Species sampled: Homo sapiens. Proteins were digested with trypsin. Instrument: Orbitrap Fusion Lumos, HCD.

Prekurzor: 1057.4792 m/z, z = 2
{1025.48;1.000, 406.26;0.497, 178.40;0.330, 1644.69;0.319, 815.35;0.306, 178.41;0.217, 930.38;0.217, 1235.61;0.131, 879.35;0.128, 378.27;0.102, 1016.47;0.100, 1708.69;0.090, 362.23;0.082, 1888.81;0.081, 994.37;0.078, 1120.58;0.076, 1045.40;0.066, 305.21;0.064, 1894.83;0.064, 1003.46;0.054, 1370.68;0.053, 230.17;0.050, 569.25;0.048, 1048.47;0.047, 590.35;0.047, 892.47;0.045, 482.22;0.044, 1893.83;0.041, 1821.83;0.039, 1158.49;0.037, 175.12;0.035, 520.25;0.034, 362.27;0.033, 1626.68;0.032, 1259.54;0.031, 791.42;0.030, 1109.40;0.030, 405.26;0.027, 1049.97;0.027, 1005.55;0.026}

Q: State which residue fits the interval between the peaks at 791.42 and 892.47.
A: Gap: 101.05 | Match: threonine (T) | Residue mass: 101.05

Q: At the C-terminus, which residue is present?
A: Arginine [R].

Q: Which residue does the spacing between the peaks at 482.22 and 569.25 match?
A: Observed difference: 87.03. Matching residue: serine (S). Residue mass: 87.03.

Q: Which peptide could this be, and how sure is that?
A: (tmtpro)-TPSSNTLDDYM(ox)SC(cam)FR (confidence 0.99)

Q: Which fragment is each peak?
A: 1025.48 -> prec-CH4SO++ | 406.26 -> b1 | 1644.69 -> y14-CH4SO | 815.35 -> y6-CH4SO | 930.38 -> y7-CH4SO | 1235.61 -> b9 | 879.35 -> y6 | 378.27 -> a1 | 1708.69 -> y14 | 994.37 -> y7 | 1120.58 -> b8 | 1045.40 -> y8-CH4SO | 305.21 -> tag ion | 569.25 -> y4 | 1048.47 -> prec-H2O++ | 590.35 -> b3 | 892.47 -> b6 | 482.22 -> y3 | 1158.49 -> y9-CH4SO | 175.12 -> y1 | 1259.54 -> y10-CH4SO | 791.42 -> b5 | 1109.40 -> y8 | 1005.55 -> b7

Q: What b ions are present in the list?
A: b1, b3, b5, b6, b7, b8 and b9.

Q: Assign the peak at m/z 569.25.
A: The ion y4 accounts for m/z 569.25: the last 4 residues (SCFR), charge 1+.